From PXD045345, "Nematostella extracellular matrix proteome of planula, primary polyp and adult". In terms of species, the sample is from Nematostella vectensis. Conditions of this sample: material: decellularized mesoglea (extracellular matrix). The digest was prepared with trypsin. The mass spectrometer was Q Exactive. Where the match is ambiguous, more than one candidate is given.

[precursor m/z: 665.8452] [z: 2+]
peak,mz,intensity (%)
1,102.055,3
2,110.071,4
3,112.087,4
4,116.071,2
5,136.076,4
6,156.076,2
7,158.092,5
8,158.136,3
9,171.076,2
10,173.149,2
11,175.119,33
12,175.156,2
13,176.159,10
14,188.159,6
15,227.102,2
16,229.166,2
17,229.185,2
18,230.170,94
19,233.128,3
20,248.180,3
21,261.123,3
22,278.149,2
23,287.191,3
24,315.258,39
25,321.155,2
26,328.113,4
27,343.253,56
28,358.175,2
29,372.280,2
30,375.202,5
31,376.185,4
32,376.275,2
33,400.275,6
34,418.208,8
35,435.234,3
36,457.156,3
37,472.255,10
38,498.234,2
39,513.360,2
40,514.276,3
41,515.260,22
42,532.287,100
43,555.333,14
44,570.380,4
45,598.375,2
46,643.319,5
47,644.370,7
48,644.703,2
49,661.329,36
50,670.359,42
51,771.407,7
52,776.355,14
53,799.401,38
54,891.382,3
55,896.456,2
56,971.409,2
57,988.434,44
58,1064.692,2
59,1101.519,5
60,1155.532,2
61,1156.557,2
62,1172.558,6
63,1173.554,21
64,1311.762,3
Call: [TMT6plex]-LPDDEPPYR (almost certain, 99%)
PTMs: a TMT 6/10/11-plex tag on the N-terminus
Elemental formula: C57[13C]4H92N13[15N]O19
Calculated mass: 1329.6768 Da
Mass error: -0.7 ppm
Matched intensity: 82%
Cleavages seen: 7 of 8
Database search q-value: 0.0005
Observed mass: 1329.676 Da
Matched peaks: imm(E) (102.055); imm(R-NH3) (112.087); imm(Y) (136.076); y1-NH3 (158.092); y1 (175.119); internal EP (227.102); intact tag (230.170); internal PY-CO (233.128); internal PY (261.123); a1 (315.258); y2-NH3 (321.155); internal PDD (328.113); b1 (343.253); internal PPY (358.175); y3-NH3 (418.208); y3 (435.234); internal PDDE (457.156); y4-H2O (514.276); y4-NH3 (515.260); y4 (532.287); b3 (555.333); y5-H2O (643.319); y5 (661.329); b4 (670.359); a5 (771.407); y6 (776.355); b5 (799.401); y7 (891.382); b6 (896.456); y8-NH3 (971.409); y8 (988.434)